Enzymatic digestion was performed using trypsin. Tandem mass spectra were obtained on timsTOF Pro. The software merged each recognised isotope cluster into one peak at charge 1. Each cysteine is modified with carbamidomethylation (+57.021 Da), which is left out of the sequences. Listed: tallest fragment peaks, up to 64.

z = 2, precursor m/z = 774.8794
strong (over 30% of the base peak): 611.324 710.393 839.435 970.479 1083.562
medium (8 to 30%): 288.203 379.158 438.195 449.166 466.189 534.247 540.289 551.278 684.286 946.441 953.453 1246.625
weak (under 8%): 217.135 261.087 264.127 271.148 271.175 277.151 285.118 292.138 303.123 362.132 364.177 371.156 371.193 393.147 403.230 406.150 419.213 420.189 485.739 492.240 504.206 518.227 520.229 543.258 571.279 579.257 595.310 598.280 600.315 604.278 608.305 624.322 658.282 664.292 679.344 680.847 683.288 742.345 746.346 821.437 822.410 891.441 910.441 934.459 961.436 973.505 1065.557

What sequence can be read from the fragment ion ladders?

For precursor m/z 774.8794 and charge 2+: neutral mass 1547.744 Da.

The y series is read from the C-terminus and starts from water plus a proton (19.018):
y2 288.203: +269.185 = a gap (could be L/I + R, in either order)
y3 403.230: +115.027 = D
y4 540.289: +137.059 = H
y5 611.324: +71.035 = A
y6 710.393: +99.069 = V
y7 839.435: +129.042 = E
y8 970.479: +131.044 = M
y9 1083.562: +113.083 = L/I
y10 1246.625: +163.063 = Y
What remains between the final y ion and the whole peptide (MH+)? 302.13 = residues not identified by this step

That gives [gap 302.13]YLMEVAHD[gap 269.185]; these steps do not settle the rest. L stands for leucine or isoleucine, which have the same mass.

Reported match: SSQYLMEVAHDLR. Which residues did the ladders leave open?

The gap of 302.13 is SSQ, calculated 302.123.
The gap of 269.185 is LR, calculated 269.185.
The whole peptide comes to 1547.740 Da, against 1547.744 measured.

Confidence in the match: 99%
Interpreted peaks:
- y2-NH3+, 271.175
- b3-H2O+, 285.118
- y2+, 288.203
- y3+, 403.230
- a4+, 438.195
- b4-NH3+, 449.166
- b4+, 466.189
- y8++, 485.739
- y4+, 540.289
- y5+, 611.324
- y6+, 710.393
- y7-NH3+, 822.410
- y7+, 839.435
- y8-NH3+, 953.453
- y8+, 970.479
- y9-H2O+, 1065.557
- y9+, 1083.562
- y10+, 1246.625